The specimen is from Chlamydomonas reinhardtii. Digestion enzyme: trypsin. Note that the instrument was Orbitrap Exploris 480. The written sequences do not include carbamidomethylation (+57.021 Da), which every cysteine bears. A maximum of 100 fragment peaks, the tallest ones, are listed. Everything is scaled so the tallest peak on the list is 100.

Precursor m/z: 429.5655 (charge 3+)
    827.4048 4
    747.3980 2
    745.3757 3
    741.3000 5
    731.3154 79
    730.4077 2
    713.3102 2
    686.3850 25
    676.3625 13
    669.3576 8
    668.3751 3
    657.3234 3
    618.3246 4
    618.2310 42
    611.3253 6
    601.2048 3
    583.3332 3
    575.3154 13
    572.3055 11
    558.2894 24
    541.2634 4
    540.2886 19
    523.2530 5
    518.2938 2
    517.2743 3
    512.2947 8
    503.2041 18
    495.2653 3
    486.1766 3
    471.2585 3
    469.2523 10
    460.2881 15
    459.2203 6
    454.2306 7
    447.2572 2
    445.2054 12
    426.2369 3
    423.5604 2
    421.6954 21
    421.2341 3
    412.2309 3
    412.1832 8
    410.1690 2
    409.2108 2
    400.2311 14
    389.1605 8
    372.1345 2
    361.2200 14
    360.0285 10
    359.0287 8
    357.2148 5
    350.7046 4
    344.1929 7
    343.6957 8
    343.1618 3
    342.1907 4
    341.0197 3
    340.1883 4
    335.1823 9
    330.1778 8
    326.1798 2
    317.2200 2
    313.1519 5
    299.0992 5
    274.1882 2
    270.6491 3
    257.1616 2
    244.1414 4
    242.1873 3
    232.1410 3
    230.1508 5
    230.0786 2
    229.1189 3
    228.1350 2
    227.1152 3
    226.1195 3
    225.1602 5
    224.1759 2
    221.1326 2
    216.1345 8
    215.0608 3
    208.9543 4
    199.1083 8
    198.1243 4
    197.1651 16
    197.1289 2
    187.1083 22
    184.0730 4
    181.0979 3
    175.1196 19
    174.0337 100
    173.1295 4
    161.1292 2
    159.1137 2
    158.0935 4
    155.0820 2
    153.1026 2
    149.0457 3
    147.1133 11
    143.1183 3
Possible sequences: {"SRPQAATDVSVR": "firm"}
Modifications: none | Elemental formula: C52H91N19O19 | Error: +0.6 ppm | Intensity explained: 22% | Bonds covered: 9 of 11
What each peak is: 158.0935 = y1-NH3, 175.1196 = y1, 227.1152 = b2-NH3, 244.1414 = b2, 257.1616 = y2-NH3, 270.6491 = b5^2, 274.1882 = y2, 344.1929 = y3-NH3, 361.2200 = y3, 423.5604 = prec-H2O^3, 460.2881 = y4, 469.2523 = b4, 512.2947 = a5, 540.2886 = b5, 558.2894 = y5-NH3, 575.3154 = y5, 583.3332 = a6, 611.3253 = b6, 676.3625 = y6, 747.3980 = y7, 827.4048 = b8